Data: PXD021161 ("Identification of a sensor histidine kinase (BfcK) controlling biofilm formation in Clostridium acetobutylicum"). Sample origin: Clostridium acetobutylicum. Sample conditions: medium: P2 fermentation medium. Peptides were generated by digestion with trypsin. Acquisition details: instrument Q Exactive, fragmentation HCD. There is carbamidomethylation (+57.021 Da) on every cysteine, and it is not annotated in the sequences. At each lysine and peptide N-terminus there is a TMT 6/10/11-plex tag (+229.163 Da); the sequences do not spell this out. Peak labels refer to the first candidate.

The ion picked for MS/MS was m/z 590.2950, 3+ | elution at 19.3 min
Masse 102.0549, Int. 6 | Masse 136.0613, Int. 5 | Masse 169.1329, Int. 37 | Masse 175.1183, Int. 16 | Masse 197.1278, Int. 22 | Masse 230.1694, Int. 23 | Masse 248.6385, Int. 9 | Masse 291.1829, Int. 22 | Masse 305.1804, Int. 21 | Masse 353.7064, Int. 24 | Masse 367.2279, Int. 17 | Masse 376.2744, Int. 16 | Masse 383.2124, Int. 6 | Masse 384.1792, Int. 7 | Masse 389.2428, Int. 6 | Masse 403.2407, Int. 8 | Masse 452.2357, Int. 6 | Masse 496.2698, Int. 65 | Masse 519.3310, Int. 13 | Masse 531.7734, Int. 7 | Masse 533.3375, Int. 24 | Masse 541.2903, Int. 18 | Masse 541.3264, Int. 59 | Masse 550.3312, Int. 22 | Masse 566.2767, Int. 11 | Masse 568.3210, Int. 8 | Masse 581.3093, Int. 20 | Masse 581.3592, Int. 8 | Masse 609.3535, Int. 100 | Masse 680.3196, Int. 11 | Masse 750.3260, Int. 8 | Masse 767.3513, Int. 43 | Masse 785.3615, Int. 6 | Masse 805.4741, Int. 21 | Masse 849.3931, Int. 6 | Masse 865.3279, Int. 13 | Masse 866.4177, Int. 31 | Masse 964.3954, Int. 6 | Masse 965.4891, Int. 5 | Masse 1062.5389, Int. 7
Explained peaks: 175.1183 = y1 | 383.2124 = y3 | 865.3279 = y7 | 964.3954 = y8 | 367.2279 = b1 | 496.2698 = b2 | 248.6385 = b2(2+) | 609.3535 = b3 | 305.1804 = b3(2+) | 353.7064 = b4(2+) | 805.4741 = b5 | 403.2407 = b5(2+) | 452.2357 = y4-H3PO4 | 566.2767 = y5-H3PO4 | 680.3196 = y6-H3PO4 | 767.3513 = y7-H3PO4 | 384.1792 = y7-H3PO4(2+) | 866.4177 = y8-H3PO4 | 965.4891 = y9-H3PO4 | 1062.5389 = y10-H3PO4 | 531.7734 = y10-H3PO4(2+) | 581.3592 = a3 | 169.1329 = internal PV-CO | 197.1278 = internal PV | 102.0549 = Imm-E | 230.1694 = cleaved tag
Top hit: HEIPVVSNNS[+79.9663]AHR
Match probability: 99%
Backbone bonds with an ion: 8 of 12 | Protein's organism: Clostridium acetobutylicum | Residues the ladder does not order: S7-S10, A11-H12